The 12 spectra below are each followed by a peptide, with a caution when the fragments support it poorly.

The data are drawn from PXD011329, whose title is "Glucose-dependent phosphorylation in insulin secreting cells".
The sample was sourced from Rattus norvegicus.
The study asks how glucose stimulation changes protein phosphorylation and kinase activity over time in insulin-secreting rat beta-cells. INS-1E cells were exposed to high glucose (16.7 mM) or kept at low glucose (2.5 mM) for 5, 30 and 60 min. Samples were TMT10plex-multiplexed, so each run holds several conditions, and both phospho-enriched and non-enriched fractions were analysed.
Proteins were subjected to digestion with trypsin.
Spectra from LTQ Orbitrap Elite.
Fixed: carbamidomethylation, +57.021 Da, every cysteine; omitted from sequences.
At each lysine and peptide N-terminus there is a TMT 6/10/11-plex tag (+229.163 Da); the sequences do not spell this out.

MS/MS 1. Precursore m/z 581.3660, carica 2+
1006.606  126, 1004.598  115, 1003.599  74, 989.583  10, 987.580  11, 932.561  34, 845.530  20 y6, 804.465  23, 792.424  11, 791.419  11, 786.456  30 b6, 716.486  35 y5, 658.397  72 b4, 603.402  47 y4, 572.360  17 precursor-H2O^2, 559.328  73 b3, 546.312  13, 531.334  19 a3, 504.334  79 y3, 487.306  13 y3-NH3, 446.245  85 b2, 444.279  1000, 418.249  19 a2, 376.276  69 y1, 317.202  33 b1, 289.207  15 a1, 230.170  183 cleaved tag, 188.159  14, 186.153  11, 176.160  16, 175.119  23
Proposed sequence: SELVAGK
Match probability: 0.99
Also possible: none in contention
Order not fixed by the main ion series: A5-G6

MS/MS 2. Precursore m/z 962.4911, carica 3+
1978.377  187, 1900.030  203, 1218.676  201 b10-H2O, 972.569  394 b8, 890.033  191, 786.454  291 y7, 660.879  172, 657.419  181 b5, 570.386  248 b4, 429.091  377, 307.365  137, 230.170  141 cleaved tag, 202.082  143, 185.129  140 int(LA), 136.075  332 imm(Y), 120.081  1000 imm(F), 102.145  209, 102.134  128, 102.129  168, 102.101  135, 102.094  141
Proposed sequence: ALGVSVTDYTFEDCQLALAEGQLR
Match probability: 0.60
Also possible: none in contention

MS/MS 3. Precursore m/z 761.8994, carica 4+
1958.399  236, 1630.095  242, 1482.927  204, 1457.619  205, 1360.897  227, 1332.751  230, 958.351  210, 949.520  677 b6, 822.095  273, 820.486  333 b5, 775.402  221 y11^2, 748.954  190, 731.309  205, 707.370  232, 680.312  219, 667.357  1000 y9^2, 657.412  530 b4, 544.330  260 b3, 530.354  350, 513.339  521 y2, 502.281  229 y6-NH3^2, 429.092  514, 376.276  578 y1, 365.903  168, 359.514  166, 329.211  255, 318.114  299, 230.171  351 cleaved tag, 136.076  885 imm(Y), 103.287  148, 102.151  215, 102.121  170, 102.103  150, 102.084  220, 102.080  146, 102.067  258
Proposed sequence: TNVLYELAQYASEPSEQEHLHK
Match probability: 0.90
Also possible: none in contention
Order not fixed by the main ion series: T1-V3, L7-A11, S12-E13, P14-L20

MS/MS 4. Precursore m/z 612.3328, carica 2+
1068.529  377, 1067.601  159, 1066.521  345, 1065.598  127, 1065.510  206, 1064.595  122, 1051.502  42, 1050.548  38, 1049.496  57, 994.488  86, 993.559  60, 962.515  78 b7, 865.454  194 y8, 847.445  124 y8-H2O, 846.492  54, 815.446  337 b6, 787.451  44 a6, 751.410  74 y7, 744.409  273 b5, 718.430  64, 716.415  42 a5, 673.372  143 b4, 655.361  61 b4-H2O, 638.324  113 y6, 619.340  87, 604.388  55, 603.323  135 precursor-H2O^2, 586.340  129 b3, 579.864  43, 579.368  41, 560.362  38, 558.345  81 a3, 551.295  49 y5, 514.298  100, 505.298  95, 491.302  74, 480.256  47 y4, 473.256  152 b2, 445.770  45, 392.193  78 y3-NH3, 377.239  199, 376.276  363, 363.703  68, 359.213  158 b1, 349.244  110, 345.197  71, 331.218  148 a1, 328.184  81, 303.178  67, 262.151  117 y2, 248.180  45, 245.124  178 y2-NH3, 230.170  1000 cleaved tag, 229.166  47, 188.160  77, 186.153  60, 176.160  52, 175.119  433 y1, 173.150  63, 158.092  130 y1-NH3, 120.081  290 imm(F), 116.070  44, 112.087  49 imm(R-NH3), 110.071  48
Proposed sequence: ENLSAAFSR
Match probability: 0.99
Also possible: none in contention
Order not fixed by the main ion series: none

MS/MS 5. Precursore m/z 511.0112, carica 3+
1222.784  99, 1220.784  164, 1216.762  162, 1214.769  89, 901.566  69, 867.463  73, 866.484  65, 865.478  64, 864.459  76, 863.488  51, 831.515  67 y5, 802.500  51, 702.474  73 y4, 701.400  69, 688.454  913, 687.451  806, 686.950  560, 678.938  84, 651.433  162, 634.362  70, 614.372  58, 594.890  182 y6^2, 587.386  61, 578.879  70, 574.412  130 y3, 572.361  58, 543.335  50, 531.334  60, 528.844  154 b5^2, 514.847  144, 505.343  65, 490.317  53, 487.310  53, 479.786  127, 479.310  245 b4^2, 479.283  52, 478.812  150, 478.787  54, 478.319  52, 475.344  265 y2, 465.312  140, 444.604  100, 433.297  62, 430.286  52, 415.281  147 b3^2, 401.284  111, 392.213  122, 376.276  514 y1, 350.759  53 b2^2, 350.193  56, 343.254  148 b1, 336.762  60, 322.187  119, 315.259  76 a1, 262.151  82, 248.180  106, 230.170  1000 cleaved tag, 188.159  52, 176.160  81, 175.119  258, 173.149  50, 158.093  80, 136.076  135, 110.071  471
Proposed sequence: LKEQVVK
Match probability: 0.99
Also possible: none in contention
Order not fixed by the main ion series: none

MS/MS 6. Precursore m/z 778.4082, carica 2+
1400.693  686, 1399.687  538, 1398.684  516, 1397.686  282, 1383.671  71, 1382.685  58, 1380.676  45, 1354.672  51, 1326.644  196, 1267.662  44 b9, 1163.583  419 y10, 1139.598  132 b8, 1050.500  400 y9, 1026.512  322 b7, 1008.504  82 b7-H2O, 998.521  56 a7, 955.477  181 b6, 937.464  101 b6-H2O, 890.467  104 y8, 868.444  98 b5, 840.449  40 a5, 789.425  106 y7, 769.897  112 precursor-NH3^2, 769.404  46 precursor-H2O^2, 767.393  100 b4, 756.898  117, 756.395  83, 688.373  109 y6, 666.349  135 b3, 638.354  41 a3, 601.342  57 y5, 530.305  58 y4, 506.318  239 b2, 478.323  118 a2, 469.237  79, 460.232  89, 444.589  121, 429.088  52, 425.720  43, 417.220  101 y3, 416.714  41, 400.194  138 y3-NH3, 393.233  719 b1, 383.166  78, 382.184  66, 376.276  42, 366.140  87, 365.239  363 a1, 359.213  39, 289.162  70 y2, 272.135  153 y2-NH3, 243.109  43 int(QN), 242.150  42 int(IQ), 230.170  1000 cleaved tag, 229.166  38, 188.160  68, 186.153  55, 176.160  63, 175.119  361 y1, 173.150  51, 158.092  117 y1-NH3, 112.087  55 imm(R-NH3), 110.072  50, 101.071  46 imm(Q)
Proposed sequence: YICTTSAIQNR
Match probability: 0.99
Also possible: none in contention
Order not fixed by the main ion series: none

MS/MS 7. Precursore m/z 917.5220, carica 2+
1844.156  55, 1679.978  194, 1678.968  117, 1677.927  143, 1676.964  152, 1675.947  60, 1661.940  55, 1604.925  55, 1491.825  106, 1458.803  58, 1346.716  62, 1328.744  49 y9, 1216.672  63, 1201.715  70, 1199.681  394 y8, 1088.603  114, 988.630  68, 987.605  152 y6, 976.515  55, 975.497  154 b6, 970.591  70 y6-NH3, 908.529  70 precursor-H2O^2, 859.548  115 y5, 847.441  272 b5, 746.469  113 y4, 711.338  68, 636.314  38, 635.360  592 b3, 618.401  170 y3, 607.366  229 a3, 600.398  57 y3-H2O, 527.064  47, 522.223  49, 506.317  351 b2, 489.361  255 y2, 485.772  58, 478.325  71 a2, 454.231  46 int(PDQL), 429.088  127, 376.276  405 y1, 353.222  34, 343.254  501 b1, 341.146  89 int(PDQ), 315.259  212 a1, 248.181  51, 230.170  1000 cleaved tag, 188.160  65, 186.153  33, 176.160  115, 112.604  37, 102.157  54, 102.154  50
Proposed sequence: LYEPDQLQELK
Match probability: 0.99
Also possible: none in contention
Order not fixed by the main ion series: P4-D5

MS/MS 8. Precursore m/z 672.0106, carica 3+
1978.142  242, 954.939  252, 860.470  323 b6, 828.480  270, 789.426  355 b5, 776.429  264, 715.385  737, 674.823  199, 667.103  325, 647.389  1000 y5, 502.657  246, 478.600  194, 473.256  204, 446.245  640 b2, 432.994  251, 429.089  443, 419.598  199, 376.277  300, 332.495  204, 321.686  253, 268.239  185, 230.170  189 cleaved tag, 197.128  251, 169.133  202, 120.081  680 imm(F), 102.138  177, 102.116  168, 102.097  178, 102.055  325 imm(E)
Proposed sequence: TDLTEAFNMDPVYLR
Match probability: 0.90
Also possible: none in contention
Order not fixed by the main ion series: T1-D2, L3-E5, F7-D10, P11-R15

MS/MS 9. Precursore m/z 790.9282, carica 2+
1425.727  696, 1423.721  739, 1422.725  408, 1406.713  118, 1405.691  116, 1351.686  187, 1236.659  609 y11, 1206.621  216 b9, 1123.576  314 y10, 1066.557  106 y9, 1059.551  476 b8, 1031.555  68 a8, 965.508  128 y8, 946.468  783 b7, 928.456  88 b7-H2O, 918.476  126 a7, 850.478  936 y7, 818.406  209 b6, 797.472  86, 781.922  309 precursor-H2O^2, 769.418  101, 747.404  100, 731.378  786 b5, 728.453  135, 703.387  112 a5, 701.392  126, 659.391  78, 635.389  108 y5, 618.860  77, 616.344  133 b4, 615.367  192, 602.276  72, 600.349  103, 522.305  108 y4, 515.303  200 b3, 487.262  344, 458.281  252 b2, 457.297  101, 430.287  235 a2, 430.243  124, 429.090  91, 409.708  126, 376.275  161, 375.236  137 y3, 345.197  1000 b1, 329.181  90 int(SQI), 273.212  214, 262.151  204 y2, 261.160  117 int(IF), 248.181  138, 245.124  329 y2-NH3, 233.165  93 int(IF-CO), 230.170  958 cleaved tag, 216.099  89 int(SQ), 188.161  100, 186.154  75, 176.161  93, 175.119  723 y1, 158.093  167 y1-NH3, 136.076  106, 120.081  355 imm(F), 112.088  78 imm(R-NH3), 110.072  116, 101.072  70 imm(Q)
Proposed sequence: DLGTDSQIFISR
Match probability: 0.99
Also possible: none in contention
Order not fixed by the main ion series: none

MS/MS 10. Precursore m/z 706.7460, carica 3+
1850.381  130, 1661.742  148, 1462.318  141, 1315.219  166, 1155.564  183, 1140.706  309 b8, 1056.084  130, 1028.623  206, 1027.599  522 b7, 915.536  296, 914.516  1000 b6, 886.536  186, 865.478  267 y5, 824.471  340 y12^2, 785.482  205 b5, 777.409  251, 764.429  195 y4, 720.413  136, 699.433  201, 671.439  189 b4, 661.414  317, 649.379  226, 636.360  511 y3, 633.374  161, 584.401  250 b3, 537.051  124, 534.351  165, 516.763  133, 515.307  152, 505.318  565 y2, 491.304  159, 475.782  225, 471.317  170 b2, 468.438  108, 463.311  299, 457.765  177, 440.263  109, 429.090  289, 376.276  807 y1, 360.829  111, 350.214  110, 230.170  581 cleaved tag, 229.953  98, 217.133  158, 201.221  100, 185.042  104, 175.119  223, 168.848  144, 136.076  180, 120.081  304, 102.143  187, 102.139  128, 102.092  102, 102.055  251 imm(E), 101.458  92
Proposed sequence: QLLSNELLLTQMEK
Match probability: 0.99
Also possible: none in contention
Order not fixed by the main ion series: Q1-L2

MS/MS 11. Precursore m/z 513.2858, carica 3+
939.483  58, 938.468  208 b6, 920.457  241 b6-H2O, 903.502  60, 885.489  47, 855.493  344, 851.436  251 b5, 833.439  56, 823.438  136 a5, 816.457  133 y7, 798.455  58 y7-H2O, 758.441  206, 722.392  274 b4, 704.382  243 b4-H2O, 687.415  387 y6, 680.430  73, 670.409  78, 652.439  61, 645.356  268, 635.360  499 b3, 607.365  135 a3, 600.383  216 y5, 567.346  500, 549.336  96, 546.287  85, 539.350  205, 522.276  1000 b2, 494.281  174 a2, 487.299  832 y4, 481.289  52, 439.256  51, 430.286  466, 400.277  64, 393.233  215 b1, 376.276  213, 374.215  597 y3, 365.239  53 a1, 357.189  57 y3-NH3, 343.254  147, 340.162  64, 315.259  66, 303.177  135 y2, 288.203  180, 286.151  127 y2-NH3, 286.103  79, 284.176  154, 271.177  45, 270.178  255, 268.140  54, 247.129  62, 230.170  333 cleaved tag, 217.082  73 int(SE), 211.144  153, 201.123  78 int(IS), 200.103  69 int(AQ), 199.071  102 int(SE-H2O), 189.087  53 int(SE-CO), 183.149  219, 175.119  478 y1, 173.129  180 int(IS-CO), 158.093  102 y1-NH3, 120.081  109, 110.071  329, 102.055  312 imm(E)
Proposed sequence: YEISESLLAQR
Match probability: 0.99
Also possible: none in contention
Order not fixed by the main ion series: none

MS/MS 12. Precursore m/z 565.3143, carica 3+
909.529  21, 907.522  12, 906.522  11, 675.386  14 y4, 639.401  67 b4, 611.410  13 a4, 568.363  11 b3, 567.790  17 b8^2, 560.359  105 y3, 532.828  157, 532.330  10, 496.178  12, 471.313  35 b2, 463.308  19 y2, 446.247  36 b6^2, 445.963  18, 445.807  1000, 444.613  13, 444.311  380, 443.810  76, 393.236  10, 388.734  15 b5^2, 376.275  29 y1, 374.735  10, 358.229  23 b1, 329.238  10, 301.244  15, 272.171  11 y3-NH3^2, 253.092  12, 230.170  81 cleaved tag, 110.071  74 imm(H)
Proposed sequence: QLPAHDQDPSK
Match probability: 0.99
Also possible: none in contention
Order not fixed by the main ion series: none